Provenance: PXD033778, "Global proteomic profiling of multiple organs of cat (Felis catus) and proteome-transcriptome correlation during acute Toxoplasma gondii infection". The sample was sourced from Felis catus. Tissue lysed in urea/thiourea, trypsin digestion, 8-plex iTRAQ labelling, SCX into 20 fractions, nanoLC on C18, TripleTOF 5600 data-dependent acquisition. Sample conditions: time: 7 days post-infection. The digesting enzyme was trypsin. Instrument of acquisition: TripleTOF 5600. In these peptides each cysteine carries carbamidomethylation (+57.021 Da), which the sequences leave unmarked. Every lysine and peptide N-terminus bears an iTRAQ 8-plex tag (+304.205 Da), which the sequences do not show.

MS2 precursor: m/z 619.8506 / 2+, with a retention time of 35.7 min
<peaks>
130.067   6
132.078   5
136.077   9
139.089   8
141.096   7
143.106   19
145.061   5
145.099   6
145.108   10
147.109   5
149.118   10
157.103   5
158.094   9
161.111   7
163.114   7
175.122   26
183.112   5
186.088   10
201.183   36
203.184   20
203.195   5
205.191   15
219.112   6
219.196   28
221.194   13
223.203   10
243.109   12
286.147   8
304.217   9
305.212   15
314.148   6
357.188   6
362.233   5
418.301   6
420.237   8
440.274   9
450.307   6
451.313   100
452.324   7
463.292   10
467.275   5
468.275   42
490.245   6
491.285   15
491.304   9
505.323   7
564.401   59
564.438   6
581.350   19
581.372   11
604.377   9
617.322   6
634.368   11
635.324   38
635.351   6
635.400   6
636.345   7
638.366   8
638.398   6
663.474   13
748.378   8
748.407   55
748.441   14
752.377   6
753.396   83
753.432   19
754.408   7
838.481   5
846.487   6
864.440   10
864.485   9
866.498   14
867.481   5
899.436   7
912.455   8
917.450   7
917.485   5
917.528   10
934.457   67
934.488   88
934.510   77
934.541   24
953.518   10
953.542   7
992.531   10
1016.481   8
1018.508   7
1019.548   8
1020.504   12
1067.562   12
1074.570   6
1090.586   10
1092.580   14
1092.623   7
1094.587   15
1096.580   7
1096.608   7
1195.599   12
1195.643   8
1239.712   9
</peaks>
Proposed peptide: WLGANAFR (strong)
Modified residues: only the fixed ones
Chemical formula: C51[13C]7H87N16[15N]O13
Calculated mass: 1237.6874 Da
Matched intensity: 13%
Backbone bonds with an ion: 5 of 7
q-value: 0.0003
Taxon: Felis catus
Neutral mass: 1237.687 Da
Stretches of unproven order: G3-N5
Fragment assignments: 175.122 y1; 635.324 y6; 748.407 y7; 491.285 b1; 604.377 b2; 846.487 b5; 917.528 b6; 158.094 y1-17; 490.245 y4-17; 463.292 a1; 305.212 whole tag